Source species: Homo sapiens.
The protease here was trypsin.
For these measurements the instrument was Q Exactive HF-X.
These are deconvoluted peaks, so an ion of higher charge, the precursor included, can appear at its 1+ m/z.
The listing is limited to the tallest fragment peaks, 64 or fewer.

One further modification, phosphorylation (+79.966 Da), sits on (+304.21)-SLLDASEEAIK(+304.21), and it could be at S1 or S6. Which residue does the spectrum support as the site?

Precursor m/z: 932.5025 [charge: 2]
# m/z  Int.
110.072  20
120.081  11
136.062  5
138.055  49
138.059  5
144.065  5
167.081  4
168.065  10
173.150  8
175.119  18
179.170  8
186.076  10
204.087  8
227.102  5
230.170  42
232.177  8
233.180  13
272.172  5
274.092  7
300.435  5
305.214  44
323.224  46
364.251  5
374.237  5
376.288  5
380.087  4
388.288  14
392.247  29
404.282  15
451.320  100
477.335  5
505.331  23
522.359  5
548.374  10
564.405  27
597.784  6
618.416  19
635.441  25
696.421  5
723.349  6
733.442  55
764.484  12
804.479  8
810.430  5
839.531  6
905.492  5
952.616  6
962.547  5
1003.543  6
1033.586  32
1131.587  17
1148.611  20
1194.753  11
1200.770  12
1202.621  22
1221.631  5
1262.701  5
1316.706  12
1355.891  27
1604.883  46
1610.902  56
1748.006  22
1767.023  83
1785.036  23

Modification site S6, peptide (+304.21)-SLLDAS(+79.97)EEAIK(+304.21). On the basis of b1 at 392.247, b2 at 505.331 and b4 at 733.442, the site that fits is S6, not S1.

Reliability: firm, 99%
Ions assigned: 451.320 [y1], 564.405 [y2], 635.441 [y3], 764.484 [y4], 392.247 [b1], 505.331 [b2], 618.416 [b3], 733.442 [b4], 804.479 [b5], 962.547 [y6-H3PO4], 1033.586 [y7-H3PO4], 1148.611 [y8-H3PO4], 1131.587 [b8-H3PO4], 1202.621 [b9-H3PO4], 364.251 [a1], 477.335 [a2], 305.214 [intact tag]